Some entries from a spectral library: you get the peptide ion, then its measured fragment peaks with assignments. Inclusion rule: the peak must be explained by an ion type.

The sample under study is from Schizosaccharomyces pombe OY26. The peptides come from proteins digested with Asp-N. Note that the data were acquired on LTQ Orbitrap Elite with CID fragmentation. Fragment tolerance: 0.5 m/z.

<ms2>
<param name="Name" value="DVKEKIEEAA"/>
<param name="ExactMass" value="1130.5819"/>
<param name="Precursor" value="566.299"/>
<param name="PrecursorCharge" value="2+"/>
<mz_values>187.12 459.27 472.25 508.88 521.95 532.17 789.33 917.42 971.38</mz_values>
<intensity_values>16 57 14 100 48 13 35 22 10</intensity_values>
<ann>"a2" "y8 2+" "b4" "y9 2+" "b9 2+" "y5" "y7" "y8" "b8"</ann>
</ms2>
Estimated confidence: almost certain, 99%

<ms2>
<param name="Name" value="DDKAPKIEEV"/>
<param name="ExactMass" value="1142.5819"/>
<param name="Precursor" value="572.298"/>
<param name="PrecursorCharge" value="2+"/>
<mz_values>341.03 359.00 412.15 430.13 457.23 509.29 514.99 714.33 715.34 768.44 785.34 786.33 897.38</mz_values>
<intensity_values>10 9 32 42 45 11 63 100 34 13 56 18 20</intensity_values>
<ann>"b3-H2O" "b3" "b4-H2O" "b4" "y8 2+" "b5-H2O" "y9 2+" "y6" "y6 isotope" "b7" "y7" "y7 isotope" "b8"</ann>
</ms2>
Estimated confidence: almost certain, 99%

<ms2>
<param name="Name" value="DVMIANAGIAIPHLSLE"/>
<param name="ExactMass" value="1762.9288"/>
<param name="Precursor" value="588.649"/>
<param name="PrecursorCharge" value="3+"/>
<mz_values>478.66 535.27 644.46 653.30 695.39 709.12 710.02 772.41 775.54 790.40 808.85 879.54 956.42</mz_values>
<intensity_values>19 37 23 26 100 14 40 23 94 19 46 37 28</intensity_values>
<ann>"b10 2+" "b11 2+" "b6 or y13-H2O 2+" "y13 2+" "y6" "b14 2+" "y14 2+" "b8" "y15 2+" "y7-H2O" "b16 2+" "y8" "b10"</ann>
</ms2>
Estimated confidence: almost certain, 99%